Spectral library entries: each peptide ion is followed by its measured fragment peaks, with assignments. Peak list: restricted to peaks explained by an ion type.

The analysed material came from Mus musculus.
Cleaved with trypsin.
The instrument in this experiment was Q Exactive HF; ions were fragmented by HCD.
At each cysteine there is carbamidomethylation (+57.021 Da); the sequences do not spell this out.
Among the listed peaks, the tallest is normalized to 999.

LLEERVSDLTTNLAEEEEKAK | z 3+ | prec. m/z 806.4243
129.102 956 y1-H2O
130.086 135 y1-NH3
147.113 323 y1
199.180 424 a2
200.139 187 y2-H2O
201.124 253 y2-NH3
218.150 184 y2
227.175 272 b2
475.287 137 y4
604.328 155 y5
620.338 175 b11-H2O++
733.372 314 y6
742.900 179 b13++
844.403 145 y7-H2O
862.414 538 y7
933.451 999 y8
942.485 477 b8
1046.535 261 y9
1055.573 321 b9
1138.612 181 b10-H2O
1156.627 216 b10
1160.589 233 y10
1261.622 136 y11
Assignment confidence: very high

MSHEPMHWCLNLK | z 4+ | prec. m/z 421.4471
102.055 376 E immonium
104.053 677 M immonium
110.072 999 H immonium
129.102 698 y1-H2O
130.086 381 y1-NH3
147.113 529 y1
159.092 458 W immonium
260.196 181 y2
354.140 226 internal-SHE
356.137 101 b3
374.239 167 y3
388.166 98 internal-CLN
487.324 140 y4
647.361 176 y5
833.434 238 y6
Assignment confidence: very high

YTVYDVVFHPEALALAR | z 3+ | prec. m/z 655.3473
110.071 333 H immonium
120.081 229 F immonium
136.075 999 Y immonium
175.119 145 y1
237.123 545 a2
247.107 519 b2-H2O
265.118 331 b2
346.176 204 b3-H2O
378.165 295 internal-VYD
477.234 144 internal-VYDV
489.279 119 y9++
562.815 72 y10++
661.887 128 y12++
719.401 214 y13++
800.926 254 y14++
840.491 966 y8
850.460 166 y15++
977.549 319 y9
1124.618 259 y10
Assignment confidence: very high

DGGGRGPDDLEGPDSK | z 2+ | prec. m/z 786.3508
129.102 632 y1-H2O
130.086 119 y1-NH3
147.112 269 y1
202.082 103 a3
216.134 195 y2-H2O
234.144 999 y2
443.199 111 b5
446.222 178 y4
503.244 801 y5
712.300 351 b8
728.834 490 y15++
745.373 351 y7
777.341 247 parent-H2O++
827.325 463 b9
860.393 200 y8
940.408 155 b10
1069.453 561 b11
1126.472 213 b12
1129.506 115 y11
1338.549 492 b14
Assignment confidence: very high

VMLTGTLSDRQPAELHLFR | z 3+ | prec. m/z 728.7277
101.071 55 Q immonium
102.055 61 E immonium
104.053 103 M immonium
110.072 88 H immonium
120.081 181 F immonium
173.129 155 internal-LS-CO
175.119 158 y1
187.144 102 internal-LT-CO
201.124 124 internal-LS
203.121 999 a2
215.139 116 internal-LT
217.137 114 internal-ML-CO
226.119 52 internal-QP
231.116 792 b2
245.131 57 internal-ML
344.200 101 b3
572.335 54 y4
633.857 188 y10++
685.416 81 y5
734.885 142 y12++
791.428 125 y13++
841.949 103 y14++
861.957 49 y15-NH3++
870.462 453 y15++
911.981 68 y16-H2O++
920.987 732 y16++
968.525 93 y17-H2O++
977.530 741 y17++
982.547 75 y8
1043.049 154 y18++
Assignment confidence: very high